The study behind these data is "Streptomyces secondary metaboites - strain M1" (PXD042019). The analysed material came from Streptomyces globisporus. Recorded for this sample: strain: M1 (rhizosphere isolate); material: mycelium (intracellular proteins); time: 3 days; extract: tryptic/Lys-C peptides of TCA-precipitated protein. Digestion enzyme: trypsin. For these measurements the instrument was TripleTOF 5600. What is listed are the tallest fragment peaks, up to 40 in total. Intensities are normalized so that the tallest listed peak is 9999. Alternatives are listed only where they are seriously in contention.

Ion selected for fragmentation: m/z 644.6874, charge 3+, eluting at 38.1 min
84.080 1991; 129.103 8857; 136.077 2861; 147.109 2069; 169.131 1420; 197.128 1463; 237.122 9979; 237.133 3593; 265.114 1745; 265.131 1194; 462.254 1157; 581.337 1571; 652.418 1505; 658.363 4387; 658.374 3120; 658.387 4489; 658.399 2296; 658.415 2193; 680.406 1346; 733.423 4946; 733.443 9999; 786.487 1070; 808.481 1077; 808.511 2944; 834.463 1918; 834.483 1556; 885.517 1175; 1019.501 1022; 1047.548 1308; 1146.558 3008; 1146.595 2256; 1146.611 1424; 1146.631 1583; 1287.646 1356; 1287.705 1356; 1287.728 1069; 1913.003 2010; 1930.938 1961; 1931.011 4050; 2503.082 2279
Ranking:
- TYSDPRDVLVKPVVSEK (probable)
PTMs: none
Calculated monoisotopic mass: 1931.0364 Da
Precursor error: +2.1 ppm
Matched intensity: 45%
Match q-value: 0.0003
Source protein: Large ribosomal subunit protein uL23 (rplW, A0A2U8NMS3)
Position in protein: 10-26
Observed mass: 1931.040 Da
Annotated peaks:
K-NH3 immonium 84.080
y(1)-H2O 129.103
Y immonium 136.077
a(2) 237.122
b(2) 265.114
y(4) 462.254
int. PRDVL 581.337
y(6) 658.374
int. PRDVLV 680.406
y(13)++ 733.443
y(7) 786.487
y(15)++ 834.463
b(10) 1146.595